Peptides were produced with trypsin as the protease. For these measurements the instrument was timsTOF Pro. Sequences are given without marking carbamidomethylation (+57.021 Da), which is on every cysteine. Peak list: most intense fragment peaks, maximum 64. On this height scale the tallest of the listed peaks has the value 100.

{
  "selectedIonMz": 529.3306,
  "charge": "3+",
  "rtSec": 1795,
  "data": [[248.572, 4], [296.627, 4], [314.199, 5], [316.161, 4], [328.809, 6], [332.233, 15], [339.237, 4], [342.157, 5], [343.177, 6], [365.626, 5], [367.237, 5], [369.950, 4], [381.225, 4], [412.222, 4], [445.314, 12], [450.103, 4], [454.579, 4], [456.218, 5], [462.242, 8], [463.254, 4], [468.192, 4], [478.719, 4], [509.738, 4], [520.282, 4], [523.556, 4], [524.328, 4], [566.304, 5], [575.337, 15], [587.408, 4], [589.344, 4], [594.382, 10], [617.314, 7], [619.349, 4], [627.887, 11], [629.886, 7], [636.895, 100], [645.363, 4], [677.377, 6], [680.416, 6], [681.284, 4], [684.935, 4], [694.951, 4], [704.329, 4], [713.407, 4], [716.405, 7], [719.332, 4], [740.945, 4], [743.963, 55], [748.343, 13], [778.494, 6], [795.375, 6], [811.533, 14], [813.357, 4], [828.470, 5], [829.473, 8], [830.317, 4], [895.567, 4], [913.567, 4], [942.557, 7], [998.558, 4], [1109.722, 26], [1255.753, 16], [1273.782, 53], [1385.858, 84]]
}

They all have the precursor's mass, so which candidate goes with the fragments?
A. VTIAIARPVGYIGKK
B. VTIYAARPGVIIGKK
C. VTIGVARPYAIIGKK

(B)
Matched b and y fragment ions: 6 for A, 9 for B and 6 for C.

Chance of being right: 99%
Peak labels:
y3 332.233
y4 445.314
y8 811.533
y11 1109.722
y12²⁺ 636.895
y13 1385.858
y14²⁺ 743.963
b6 619.349
b12²⁺ 627.887
y12-NH3 1255.753
y13-NH3²⁺ 684.935
internal PGVI 367.237